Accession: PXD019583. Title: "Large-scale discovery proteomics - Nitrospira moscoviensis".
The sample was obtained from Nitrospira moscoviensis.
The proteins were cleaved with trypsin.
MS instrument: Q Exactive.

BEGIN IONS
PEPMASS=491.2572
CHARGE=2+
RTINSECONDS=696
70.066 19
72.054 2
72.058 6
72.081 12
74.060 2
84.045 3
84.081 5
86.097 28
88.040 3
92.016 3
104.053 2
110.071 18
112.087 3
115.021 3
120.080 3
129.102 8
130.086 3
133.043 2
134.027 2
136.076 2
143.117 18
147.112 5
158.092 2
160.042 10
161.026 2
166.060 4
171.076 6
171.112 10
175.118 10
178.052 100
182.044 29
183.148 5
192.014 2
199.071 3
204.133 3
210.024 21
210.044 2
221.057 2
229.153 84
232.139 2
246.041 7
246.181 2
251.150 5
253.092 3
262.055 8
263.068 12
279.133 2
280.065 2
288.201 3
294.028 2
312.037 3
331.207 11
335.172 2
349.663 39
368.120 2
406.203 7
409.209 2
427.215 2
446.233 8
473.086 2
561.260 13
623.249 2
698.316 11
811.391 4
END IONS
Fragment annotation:
y1 +R 175.12
y2 +G 232.14
y3 +V 331.21
y4 +D 446.23
y5 +D 561.26
y6 +H 698.32
y6²⁺ 349.66
y7²⁺ +I 406.20
b2 +AV 171.11
y1-NH3 158.09
a2 143.12
int. HDD 368.12
imm(V) 72.08
imm(L/I) 86.10
imm(D) 88.04
imm(H) 110.07
imm(R-NH3) 112.09
Best candidate: AVIHDDVGR (prob. 0.99)
Modified residues: none
Precursor error: -4.2 ppm
Intensity explained: 33%
Backbone bonds with an ion: 7 of 8
Organism: Nitrospira moscoviensis